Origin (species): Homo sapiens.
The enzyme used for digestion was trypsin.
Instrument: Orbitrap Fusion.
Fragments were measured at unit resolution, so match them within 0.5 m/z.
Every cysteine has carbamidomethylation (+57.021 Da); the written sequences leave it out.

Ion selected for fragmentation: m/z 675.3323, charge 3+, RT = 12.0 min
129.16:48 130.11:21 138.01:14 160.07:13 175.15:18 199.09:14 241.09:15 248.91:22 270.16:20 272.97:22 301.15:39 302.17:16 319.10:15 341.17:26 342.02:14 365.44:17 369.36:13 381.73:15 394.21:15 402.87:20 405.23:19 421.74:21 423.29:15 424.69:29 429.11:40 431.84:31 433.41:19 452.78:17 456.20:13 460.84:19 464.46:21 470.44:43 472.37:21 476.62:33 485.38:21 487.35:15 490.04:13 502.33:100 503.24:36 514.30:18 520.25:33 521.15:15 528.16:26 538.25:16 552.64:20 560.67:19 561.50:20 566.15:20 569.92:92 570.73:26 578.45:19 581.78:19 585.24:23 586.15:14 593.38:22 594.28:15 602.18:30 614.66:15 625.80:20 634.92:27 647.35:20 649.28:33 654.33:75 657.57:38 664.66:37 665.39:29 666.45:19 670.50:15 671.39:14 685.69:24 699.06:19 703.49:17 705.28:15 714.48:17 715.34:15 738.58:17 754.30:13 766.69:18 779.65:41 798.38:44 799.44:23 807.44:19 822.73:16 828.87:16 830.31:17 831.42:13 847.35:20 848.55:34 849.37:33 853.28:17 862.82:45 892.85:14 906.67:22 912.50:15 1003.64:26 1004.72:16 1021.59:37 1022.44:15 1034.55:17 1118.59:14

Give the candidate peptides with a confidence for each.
{"HYQHVAAVDPEKAQQM[Oxidation]R": 0.99}

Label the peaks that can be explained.
502.33 [y8^2+], 862.82 [y15^2+], 798.38 [y14^2+], 429.11 [b3], 301.15 [b2], 1021.59 [b9], 649.28 [y5], 665.39 [b5], 1003.64 [y8], 906.67 [b8 or y7], 566.15 [b4], 647.35 [b5-H2O], 578.45 [y4], 807.44 [b7], 175.15 [y1], 1004.72 [y8 iso1], 1022.44 [b9 iso1], 1118.59 [b10 or y9]

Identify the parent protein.
Amyloid beta precursor like protein 1 (APLP1, P51693), residues 430 to 446.

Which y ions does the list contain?
y1, y4, y5, y8, y14 and y15.